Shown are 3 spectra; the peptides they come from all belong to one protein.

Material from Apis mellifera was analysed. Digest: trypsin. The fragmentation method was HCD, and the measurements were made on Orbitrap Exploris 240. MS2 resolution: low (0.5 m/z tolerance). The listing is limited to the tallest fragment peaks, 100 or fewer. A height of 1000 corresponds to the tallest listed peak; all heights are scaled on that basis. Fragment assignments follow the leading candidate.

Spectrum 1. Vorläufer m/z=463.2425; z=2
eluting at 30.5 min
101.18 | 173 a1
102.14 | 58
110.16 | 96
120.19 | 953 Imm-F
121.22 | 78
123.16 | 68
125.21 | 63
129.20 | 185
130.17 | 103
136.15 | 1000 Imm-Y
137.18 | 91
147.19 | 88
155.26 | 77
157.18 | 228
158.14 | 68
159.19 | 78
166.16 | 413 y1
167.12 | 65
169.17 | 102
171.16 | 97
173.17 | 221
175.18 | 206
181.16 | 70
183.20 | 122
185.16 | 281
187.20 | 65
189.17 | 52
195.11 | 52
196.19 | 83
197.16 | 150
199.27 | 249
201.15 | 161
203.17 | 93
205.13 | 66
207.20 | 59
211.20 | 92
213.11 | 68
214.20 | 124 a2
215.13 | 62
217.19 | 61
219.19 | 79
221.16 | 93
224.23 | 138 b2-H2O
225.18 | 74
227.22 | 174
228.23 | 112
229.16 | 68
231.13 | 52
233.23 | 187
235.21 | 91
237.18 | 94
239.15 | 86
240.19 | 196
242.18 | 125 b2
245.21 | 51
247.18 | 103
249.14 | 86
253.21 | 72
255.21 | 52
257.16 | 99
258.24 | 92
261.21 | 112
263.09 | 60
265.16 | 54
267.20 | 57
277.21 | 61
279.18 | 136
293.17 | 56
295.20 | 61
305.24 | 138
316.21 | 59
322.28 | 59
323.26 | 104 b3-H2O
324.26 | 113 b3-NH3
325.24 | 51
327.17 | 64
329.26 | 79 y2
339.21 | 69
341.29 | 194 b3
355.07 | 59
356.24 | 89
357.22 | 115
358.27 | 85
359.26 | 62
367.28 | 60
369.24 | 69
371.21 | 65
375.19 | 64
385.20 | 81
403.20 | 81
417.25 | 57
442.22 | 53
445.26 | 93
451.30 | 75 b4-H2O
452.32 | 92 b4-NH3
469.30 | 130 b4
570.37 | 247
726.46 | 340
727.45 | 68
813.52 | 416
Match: QLVQQYF
Conf.: fairly high

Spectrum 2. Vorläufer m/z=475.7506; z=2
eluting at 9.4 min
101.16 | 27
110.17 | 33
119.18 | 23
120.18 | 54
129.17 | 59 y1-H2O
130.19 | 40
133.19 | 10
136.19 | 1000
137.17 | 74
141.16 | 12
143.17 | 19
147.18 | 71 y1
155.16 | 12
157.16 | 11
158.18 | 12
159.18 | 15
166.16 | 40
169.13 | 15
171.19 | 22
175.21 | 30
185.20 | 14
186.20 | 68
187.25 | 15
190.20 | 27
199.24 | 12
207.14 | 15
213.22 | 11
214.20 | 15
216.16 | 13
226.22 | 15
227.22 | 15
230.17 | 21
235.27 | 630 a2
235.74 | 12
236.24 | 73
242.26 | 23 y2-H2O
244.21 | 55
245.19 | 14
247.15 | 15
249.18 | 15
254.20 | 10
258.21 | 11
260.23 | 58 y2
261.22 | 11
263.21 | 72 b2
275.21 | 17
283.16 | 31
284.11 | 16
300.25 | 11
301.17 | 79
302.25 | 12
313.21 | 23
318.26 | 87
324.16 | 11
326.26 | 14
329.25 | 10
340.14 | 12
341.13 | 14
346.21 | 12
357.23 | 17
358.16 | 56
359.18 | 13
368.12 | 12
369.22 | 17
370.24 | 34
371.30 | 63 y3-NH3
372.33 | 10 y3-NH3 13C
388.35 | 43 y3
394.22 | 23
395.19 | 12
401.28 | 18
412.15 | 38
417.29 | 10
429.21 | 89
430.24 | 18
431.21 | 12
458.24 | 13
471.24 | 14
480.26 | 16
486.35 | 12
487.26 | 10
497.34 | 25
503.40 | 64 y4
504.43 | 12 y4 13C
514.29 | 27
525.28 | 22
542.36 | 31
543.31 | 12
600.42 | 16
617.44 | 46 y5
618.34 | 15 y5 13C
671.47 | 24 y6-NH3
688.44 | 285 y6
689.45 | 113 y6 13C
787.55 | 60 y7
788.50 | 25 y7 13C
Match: YVANDQLK
Conf.: high

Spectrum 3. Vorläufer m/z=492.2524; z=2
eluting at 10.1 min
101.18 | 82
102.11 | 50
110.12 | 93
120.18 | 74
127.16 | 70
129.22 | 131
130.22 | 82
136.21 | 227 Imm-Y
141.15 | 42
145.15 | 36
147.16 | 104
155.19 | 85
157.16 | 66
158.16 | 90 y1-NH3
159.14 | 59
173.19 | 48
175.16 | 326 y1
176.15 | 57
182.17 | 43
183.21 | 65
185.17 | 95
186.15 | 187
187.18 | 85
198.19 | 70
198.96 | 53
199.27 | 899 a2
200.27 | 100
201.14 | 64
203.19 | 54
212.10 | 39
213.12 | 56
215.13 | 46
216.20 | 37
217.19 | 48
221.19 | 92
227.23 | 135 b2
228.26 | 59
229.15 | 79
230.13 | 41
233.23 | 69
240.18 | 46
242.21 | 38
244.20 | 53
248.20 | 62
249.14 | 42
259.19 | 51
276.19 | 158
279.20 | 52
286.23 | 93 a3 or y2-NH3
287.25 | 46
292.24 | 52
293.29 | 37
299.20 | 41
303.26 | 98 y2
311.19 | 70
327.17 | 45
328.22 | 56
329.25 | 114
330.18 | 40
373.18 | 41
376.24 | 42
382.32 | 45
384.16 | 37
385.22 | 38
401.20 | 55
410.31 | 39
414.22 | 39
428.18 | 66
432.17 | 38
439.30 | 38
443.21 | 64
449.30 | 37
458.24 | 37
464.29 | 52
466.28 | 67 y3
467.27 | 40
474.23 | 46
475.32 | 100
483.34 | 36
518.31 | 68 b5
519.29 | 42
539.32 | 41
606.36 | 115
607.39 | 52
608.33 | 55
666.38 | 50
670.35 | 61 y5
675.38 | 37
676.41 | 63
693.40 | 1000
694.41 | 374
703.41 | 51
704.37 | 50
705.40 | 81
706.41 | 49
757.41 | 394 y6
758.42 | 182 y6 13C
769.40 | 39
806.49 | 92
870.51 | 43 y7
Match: LISGM(ox)YQR
Conf.: high

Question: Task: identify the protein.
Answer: Elongation factor 1-gamma (551211, A0A7M7IHB7).

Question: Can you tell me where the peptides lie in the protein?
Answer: YVANDQLK (75-82), LISGMYQR (330-337), QLVQQYF (400-406).

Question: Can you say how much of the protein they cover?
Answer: 5% of the sequence (23 out of 425 residues).